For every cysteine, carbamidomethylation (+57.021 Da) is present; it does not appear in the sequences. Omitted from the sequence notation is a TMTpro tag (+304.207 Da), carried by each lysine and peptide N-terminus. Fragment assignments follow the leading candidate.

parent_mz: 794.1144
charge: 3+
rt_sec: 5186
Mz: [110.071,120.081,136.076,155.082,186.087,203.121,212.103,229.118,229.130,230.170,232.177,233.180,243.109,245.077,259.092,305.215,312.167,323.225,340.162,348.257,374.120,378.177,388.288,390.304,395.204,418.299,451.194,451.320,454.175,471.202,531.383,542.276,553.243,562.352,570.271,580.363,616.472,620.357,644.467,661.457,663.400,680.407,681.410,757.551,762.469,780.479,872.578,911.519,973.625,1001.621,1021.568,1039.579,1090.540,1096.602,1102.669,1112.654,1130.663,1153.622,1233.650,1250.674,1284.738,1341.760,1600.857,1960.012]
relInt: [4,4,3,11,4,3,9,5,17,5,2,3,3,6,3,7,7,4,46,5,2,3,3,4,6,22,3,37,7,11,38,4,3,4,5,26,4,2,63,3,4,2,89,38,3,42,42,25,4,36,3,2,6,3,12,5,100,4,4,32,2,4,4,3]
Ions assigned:
- y1, 451.320
- y2, 580.363
- y3, 681.410
- y4, 780.479
- y5, 911.519
- y6, 1039.579
- y7, 1096.602
- y8, 1153.622
- y9, 1250.674
- b1, 418.299
- b2, 531.383
- b3, 644.467
- b4, 757.551
- b5, 872.578
- b6, 1001.621
- b7, 1130.663
- b9, 1284.738
- b10, 1341.760
- b12, 1600.857
- y2-H2O, 562.352
- y3-H2O, 663.400
- y4-H2O, 762.469
- y6-H2O, 1021.568
- y9-NH3, 1233.650
- b7-H2O, 1112.654
- a1, 390.304
- a3, 616.472
- a6, 973.625
- a7, 1102.669
- internal PG, 155.082
- internal GQ, 186.087
- internal PGG, 212.103
- internal ID, 229.118
- internal GGQ, 243.109
- internal DE, 245.077
- internal EE, 259.092
- internal PGGQ, 340.162
- internal DEE, 374.120
- internal PGGQM, 471.202
- internal PGGQMV, 570.271
- tag ion, 305.215
Leading candidate: LLIIDEEPGGQMVTEK (confidence 0.99)
Calculated monoisotopic mass: 2379.3216 Da
Intensity explained: 88%
Bond coverage: 15 of 15
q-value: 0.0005
Specificity: one end was not made by the enzyme

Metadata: Source organism: Rattus norvegicus. Recorded for this sample: material: hippocampus; time: aged (70 weeks old at start); tmt mix: ethanol gavage and water gavage rats; fraction: 1. Enzymatic digestion was performed using trypsin. The peptides were measured on Q Exactive HF.